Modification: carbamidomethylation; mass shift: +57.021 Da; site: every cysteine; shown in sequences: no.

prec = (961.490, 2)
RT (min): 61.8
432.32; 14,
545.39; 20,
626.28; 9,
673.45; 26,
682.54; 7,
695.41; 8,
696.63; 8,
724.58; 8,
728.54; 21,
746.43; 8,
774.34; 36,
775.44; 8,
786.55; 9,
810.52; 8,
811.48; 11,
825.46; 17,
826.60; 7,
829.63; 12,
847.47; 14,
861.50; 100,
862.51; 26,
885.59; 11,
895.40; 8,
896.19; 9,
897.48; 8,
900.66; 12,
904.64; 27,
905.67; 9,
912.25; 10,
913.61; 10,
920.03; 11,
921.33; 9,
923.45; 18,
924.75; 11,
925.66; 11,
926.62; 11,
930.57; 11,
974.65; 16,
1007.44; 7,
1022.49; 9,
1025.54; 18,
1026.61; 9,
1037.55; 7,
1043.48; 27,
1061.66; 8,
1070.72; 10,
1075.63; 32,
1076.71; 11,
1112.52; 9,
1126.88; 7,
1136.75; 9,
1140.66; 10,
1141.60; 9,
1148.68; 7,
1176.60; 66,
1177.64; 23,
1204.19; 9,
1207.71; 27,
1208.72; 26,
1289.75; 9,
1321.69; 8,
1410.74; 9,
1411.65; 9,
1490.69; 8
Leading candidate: DLTDSTITTLSTQIQER
Certainty: 99%
Alternative assignments: none found
Molecular formula: C79H136N22O33; Explained intensity: 46%; Source protein: Proteasome regulatory non-ATPase subunit 8 (TCDM_00473, V5C1Q5); Observed mass: 1920.965 Da
Interpreted peaks:
432.32  y3 +QER
545.39  y4 +I
673.45  y5 +Q
774.34  y6 +T
861.50  y7 +S
974.65  y8 +L
1075.63  y9 +T
1176.60  y10 +T
1289.75  y11 +I
746.43  b7
847.47  b8 +T
1061.66  b10 +TL
1148.68  b11 +S
1490.69  b14 +TQI
930.57  b9-H2O
775.44  y6 M+1
862.51  y7 M+1
1076.71  y9 M+1
1177.64  y10 M+1

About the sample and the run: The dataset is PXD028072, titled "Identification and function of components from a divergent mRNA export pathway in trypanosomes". Material from Trypanosoma cruzi Dm28c was analysed. Peptides were produced with trypsin as the protease. Instrument used: LTQ Orbitrap XL ETD. Fragment masses are of low resolution, good to about 0.5 m/z.